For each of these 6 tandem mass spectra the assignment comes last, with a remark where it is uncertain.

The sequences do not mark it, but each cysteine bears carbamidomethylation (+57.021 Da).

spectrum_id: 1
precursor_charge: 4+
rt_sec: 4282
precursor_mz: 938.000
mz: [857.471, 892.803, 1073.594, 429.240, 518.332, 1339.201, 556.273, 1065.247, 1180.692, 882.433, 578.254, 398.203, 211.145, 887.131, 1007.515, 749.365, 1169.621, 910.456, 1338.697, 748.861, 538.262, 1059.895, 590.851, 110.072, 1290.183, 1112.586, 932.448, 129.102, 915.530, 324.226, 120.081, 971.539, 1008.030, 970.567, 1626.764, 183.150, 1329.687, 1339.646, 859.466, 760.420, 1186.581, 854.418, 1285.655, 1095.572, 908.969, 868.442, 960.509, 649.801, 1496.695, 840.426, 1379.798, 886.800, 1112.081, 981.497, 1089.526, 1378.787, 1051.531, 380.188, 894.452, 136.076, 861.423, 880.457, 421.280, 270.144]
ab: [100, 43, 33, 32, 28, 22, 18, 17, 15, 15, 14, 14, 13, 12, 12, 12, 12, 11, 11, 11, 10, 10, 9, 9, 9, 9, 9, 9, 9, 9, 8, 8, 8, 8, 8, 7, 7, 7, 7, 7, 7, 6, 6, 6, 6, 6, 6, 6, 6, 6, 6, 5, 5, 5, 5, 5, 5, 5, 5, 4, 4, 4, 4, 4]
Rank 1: ASPATQPPPLLPPSATGPDATVGGPAPTPLLPPSATASVK with a sodium ion in place of a proton (+21.982 Da); the site is not settled
Probability correct: 40%
Other possibilities: another sequence or form 60%
Peak assignments:
y1-H2O 129.10
int(PAT) 270.14
int(PLL) 324.23
int(PATQ) 398.20
int(PPLL) 421.28
y9 2+ 429.24
int(PPPLL) 518.33
b6-H2O 538.26
b6 556.27
y12 2+ 590.85
y8 760.42
y9 857.47
b10 960.51
y10 970.57
b11 1073.59
y24 2+ 1112.08
y24 2+ isotope 1112.59
y12 1180.69
y28 2+ 1290.18
y29-H2O 2+ 1329.69
y29 2+ 1338.70
y29 2+ isotope 1339.20
y14 1378.79
y14 isotope 1379.80

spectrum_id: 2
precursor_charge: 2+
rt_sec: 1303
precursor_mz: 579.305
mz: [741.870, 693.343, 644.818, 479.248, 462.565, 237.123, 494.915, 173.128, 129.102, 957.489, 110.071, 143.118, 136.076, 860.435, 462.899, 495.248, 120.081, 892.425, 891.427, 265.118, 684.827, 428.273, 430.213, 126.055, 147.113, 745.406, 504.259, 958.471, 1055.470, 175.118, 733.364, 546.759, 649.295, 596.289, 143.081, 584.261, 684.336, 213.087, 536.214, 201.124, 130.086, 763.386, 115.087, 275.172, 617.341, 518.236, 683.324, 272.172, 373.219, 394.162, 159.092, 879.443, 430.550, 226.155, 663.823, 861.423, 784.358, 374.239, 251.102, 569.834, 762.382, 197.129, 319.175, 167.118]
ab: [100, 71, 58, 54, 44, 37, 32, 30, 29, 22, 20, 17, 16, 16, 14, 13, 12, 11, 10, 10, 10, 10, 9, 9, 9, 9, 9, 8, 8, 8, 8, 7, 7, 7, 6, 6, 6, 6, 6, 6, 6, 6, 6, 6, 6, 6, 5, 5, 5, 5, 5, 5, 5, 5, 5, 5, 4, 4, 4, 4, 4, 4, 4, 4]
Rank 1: SLPN(+0.98)EEIVQK
Probability correct: 98%
Other possibilities: none
Peak assignments:
y1-H2O 129.10
y1-NH3 130.09
y1 147.11
a2 173.13
b2 201.12
y2 275.17
y3 374.24
y8 2+ 479.25
y6 745.41
y7 860.44
y8 957.49

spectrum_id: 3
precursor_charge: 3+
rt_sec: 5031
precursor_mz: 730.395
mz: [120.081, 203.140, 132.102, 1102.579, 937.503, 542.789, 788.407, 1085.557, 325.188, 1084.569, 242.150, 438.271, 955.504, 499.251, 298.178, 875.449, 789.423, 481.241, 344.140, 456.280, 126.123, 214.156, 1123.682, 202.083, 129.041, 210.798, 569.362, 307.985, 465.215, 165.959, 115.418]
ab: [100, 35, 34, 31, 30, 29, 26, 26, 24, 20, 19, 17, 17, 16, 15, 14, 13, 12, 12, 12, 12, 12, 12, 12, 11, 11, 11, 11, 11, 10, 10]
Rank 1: QITIIDSPSFIVSPLNSSSAL
Probability correct: 90%
Other possibilities: none
Peak assignments:
imm F 120.08
y1 132.10
int(NS) 202.08
y2 203.14
a2 214.16
b2 242.15
int(SPL) 298.18
b3-H2O 325.19
b4-H2O 438.27
b4 456.28
int(PLNSS) 499.25
b5 569.36
y8 788.41
y9 875.45
b9-H2O 937.50
b9 955.50
b10-H2O 1084.57
b10-NH3 1085.56
b10 1102.58

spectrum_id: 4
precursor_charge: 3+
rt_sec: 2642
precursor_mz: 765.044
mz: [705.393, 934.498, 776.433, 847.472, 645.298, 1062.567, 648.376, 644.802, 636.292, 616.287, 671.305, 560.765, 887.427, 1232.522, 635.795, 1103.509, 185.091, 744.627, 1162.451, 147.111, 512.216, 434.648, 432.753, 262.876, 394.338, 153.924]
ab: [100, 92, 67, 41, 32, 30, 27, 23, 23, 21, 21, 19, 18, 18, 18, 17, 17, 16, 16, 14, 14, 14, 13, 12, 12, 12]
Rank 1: ETGFHLTTTN(+0.98)QGASAAGPGFSLK
Probability correct: 80%
Other possibilities: another sequence or form 20%
Peak assignments:
y1 147.11
b11 2+ 616.29
b12-H2O 2+ 635.80
b12-NH3 2+ 636.29
b12 2+ 644.80
b12 2+ isotope 645.30
y6 648.38
b13-H2O 2+ 671.31
y7 705.39
y8 776.43
y9 847.47
b8 887.43
y10 934.50
y12 1062.57
b10 1103.51

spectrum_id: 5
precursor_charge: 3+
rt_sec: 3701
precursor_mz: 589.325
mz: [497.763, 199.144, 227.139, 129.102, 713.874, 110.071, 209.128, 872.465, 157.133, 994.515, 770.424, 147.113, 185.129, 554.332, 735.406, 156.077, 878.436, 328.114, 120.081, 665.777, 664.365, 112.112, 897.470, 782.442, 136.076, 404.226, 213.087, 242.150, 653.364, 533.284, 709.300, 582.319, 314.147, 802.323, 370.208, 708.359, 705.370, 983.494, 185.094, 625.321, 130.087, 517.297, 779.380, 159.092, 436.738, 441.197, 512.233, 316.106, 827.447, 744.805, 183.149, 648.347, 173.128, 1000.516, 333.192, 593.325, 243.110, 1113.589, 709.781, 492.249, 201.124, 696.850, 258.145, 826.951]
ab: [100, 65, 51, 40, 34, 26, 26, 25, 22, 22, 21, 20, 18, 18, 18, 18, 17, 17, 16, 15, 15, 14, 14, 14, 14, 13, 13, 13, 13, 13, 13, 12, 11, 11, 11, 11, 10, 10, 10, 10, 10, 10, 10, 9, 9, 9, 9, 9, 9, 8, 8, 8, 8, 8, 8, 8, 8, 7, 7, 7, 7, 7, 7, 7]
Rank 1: (+26.02)-ISINQALQHAFIQEK
Probability correct: 85%
Other possibilities: another sequence or form 15%
Peak assignments:
imm H 110.07
a1 112.11
imm F 120.08
y1-H2O 129.10
y1-NH3 130.09
y1 147.11
int(AL-CO) 157.13
int(SI-CO) 173.13
int(AL) 185.13
a2 199.14
int(SI) 201.12
b2-H2O 209.13
b2 227.14
int(LQ) 242.15
int(NQ) 243.11
y2-H2O 258.15
int(NQA) 314.15
y7 2+ 436.74
y8-NH3 2+ 492.25
y4 517.30
a5 554.33
b5 582.32
y11-NH3 2+ 648.35
b6 653.36
y5 664.37
y12-NH3 2+ 705.37
y12 2+ 713.87
y6 735.41
y13 2+ 770.42
y7 872.47
y8-NH3 983.49
y8 1000.52
y9 1113.59

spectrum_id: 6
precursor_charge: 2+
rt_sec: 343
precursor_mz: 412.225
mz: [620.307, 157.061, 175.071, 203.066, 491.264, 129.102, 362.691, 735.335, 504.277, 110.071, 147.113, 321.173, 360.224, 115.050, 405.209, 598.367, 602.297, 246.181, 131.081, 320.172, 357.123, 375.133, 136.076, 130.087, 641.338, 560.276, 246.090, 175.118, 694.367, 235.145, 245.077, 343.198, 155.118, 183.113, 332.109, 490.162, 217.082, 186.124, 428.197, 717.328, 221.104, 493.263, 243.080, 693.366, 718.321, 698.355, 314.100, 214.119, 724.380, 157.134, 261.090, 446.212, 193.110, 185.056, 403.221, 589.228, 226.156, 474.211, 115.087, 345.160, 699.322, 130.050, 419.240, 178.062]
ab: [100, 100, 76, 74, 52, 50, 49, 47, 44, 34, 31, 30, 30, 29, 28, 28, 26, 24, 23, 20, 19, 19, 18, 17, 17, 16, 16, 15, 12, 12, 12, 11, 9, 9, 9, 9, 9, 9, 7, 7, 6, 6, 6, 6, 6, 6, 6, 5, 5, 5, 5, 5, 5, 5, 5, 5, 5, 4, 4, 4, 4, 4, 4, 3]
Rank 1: (+26.02)-VGHVTER
Probability correct: 45%
Other possibilities: another sequence or form 55%
Peak assignments:
imm H 110.07
a2 155.12
y1 175.12
b2 183.11
b3 320.17
y5 2+ 321.17
p-H2O 2+ 403.22
y3 405.21
b4 419.24
y4 504.28
y5 641.34
y6 698.36

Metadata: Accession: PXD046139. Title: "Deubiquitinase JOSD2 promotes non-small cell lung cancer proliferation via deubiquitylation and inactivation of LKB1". The sample analysed here came from Homo sapiens. Experimental condition: material: cell lysate affinity pull-down. Digestion of the proteins employed trypsin. Instrument: Q Exactive Plus (fragmentation by HCD).